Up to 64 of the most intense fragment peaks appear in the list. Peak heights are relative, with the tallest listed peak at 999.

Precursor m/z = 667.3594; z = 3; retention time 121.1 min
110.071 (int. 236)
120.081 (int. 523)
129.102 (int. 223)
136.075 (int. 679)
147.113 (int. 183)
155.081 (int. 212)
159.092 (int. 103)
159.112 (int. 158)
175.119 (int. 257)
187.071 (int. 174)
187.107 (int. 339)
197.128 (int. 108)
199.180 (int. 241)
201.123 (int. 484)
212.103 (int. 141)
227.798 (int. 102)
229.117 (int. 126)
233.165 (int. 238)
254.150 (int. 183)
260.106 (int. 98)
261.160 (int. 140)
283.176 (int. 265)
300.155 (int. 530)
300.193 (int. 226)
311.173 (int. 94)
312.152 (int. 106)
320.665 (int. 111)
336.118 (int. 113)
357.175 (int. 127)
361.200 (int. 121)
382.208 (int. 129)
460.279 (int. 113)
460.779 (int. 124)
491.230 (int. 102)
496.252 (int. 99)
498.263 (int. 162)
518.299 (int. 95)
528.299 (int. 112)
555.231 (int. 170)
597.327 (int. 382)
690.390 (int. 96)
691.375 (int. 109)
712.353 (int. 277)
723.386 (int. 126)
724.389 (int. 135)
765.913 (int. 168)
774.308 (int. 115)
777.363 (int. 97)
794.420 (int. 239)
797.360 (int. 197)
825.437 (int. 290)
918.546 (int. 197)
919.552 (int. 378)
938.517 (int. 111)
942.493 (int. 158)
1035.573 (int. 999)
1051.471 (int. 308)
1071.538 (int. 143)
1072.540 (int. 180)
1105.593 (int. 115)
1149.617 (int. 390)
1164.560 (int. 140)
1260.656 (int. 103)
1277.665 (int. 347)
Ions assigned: 1035.573 y8+; 300.155 b3+; 1149.617 y9+; 597.327 y4+; 1277.665 y10+; 825.437 y6+; 712.353 y5+; 175.119 y1+; 794.420 y14++; 110.071 imm H; 254.150 internal-PGV; 187.071 b2+; 765.913 y13++; 498.263 y3+; 212.103 internal-GPG; 382.208 internal-PGVQ; 361.200 y2+; 938.517 y7+; 159.092 imm W; 1260.656 y10-NH3+; 496.252 internal-PGVQN; 311.173 internal-GPGV
Top hit: ADLIGPGVQNPLLDVHWR (0.99)
Mods: none
Elemental formula: C91H142N26O25
Explained intensity: 41%
Taxon: Mus musculus
Residues the ladder does not order: A1-D2, P6-V8
Apparently also in the isolation window: M(ox)VHNGIEYGDMQLIC(cam)EAYHLMK, charge 4, m/z 667.81; its peaks: 147.113 y1+; 528.299 y4+; 555.231 b5+; 797.360 b7+; 1051.471 y8+; 1164.560 y9+

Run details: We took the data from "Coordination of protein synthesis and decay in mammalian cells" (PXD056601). Species sampled: Mus musculus. Enzyme used for proteolysis: trypsin. For these measurements the instrument was Orbitrap Exploris 480 and fragmentation was done by HCD.